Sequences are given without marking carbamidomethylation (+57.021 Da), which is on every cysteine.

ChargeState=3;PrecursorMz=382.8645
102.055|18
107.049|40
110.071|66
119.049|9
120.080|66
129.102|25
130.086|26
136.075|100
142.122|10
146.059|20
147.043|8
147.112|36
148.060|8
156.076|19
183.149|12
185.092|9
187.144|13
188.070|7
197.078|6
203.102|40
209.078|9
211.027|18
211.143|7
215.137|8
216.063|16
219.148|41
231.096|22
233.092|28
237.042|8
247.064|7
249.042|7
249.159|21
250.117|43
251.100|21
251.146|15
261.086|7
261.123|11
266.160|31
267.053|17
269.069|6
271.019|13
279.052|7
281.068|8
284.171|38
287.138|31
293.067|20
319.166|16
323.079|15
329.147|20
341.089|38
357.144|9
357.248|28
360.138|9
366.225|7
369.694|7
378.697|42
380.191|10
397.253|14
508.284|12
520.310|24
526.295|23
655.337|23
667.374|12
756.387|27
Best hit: NYITEELHK
Match confidence: 99%
Modified residues: none
Explained intensity: 43%
Backbone bonds with an ion: 6 of 8
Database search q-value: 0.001
Neutral mass: 1145.572 Da
Residues whose order the peaks leave open: N1-I3
Identified fragments:
ion	m/z
immonium E	102.055
immonium H	110.071
y1-H2O	129.102
y1-NH3	130.086
immonium Y	136.075
y1	147.112
a2	250.117
b2-NH3	261.086
y2-H2O	266.160
y2	284.171
y5-H2O++	319.166
int TEE	360.138
y6-H2O++	369.694
y6++	378.697
int ELH	380.191
y3	397.253
y4-H2O	508.284
y4	526.295
y5	655.337
y6	756.387

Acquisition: This sample is of Saccharomycopsis capsularis origin. The study asks whether the tRNA-Leu(CAG) gene retained in Saccharomycopsis yeasts is used in translation, which would give Leu at CUG codons instead of the usual Ser. This dataset holds proteomes of sporulating Saccharomycopsis capsularis strain CBS7262 cells, analysed as fractionated peptides or whole cell lysate, to check the amino acid decoded at CUG sites. Protease: trypsin. Spectra were acquired by HCD fragmentation; the instrument was Q Exactive.